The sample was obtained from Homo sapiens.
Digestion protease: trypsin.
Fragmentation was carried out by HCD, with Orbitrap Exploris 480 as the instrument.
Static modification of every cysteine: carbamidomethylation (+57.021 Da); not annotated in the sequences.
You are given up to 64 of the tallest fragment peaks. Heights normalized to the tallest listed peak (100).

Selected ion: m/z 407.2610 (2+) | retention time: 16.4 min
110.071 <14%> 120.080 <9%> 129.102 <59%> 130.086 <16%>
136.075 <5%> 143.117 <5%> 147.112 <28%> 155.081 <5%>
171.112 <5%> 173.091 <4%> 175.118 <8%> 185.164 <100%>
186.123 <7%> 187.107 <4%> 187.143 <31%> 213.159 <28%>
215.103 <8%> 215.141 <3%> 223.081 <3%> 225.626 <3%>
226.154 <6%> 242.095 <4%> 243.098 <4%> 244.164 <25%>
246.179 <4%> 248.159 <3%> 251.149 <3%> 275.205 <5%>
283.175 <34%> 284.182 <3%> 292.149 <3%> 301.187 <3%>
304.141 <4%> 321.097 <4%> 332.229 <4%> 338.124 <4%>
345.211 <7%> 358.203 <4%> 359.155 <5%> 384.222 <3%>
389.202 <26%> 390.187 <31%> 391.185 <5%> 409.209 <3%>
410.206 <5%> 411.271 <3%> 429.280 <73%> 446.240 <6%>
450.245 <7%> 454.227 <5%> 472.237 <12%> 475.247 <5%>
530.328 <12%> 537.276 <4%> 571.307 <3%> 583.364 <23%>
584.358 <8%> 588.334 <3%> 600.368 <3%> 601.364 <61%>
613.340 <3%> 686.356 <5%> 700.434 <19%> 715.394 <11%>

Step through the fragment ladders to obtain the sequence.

A neutral mass of 812.507 Da follows from the precursor at m/z 407.2610 with charge 2+.

y ladder as read from the C-terminus, with water plus a proton (19.018) as the base:
y1 147.112: +128.094 = K
y2 275.205: +128.093 = K
y3 332.229: +57.024 = G
y4 429.280: +97.051 = P
y5 530.328: +101.048 = T
y6 601.364: +71.036 = A
y7 700.434: +99.070 = V
From the last y ion to the intact peptide (MH+): 113.08 = L/I

Match: LVATPGKK, calculated mass 812.512 Da. The steps do not tell L from I, so the letters chosen there are not shown by the ladders.

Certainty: 99%
Peak assignments: 185.164 a2, 429.280 y4, 601.364 y6, 129.102 y1-H2O, 283.175 internal PGK, 147.112 y1, 213.159 b2, 583.364 y6-H2O, 700.434 y7, 130.086 y1-NH3, 530.328 y5, 186.123 internal GK, 171.112 internal VA, 155.081 internal PG, 275.205 y2, 143.117 internal VA-CO, 173.091 internal AT, 332.229 y3, 411.271 y4-H2O, 301.187 y6^2, 215.141 y4^2, 384.222 internal TPGK